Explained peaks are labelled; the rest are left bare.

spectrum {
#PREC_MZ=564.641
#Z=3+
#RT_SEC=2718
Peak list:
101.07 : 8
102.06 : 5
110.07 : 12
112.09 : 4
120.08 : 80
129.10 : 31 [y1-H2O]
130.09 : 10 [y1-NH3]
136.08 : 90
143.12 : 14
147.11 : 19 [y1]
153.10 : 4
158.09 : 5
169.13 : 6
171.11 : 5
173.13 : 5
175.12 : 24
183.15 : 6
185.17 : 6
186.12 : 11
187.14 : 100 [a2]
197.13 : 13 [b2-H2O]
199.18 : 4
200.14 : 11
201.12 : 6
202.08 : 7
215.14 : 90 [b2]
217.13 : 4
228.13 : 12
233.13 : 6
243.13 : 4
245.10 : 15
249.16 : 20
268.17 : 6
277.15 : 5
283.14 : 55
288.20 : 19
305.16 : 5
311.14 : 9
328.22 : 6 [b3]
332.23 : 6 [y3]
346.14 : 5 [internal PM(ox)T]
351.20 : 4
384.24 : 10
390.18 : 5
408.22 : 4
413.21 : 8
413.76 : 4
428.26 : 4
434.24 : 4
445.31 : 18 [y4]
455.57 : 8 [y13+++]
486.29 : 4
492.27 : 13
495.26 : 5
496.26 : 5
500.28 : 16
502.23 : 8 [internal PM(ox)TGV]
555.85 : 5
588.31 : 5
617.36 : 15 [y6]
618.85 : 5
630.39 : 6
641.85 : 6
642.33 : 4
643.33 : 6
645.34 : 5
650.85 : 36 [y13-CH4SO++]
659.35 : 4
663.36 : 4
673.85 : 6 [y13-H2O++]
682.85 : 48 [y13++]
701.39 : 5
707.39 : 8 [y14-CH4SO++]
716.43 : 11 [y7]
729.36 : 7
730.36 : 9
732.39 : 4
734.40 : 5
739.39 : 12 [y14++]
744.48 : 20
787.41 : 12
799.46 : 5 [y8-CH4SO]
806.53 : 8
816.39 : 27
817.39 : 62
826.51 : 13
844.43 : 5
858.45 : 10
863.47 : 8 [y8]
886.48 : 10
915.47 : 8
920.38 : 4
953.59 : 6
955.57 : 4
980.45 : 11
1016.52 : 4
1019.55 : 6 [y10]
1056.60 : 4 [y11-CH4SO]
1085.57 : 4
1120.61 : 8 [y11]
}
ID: TLLPM(ox)TGVM(ox)VGDIGKK
Confidence: secure
Modifications: oxidation on M5 and oxidation on M9
Formula: C73H130N18O23S2
Matched intensity: 36%
Bonds covered: 10 of 15
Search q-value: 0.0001
Neutral mass: 1690.901 Da
Probable second peptide in the scan: FYSSFSGGFK, charge 2, m/z 563.76; its peaks: b2 (311.14), y3 (351.20), y4 (408.22), y5 (495.26), y7 (729.36), y8 (816.39)

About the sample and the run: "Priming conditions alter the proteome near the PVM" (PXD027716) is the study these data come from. Sample origin: Mus musculus. Recorded for this sample: strain: T. gondii ME49 expressing GFP and luciferase; material: bone marrow-derived dendritic cells; treatment: Toxoplasma gondii infection; time: 2 h post-infection. Cleavage enzyme: trypsin. The mass spectrometer used was Q Exactive HF, with HCD as the fragmentation method.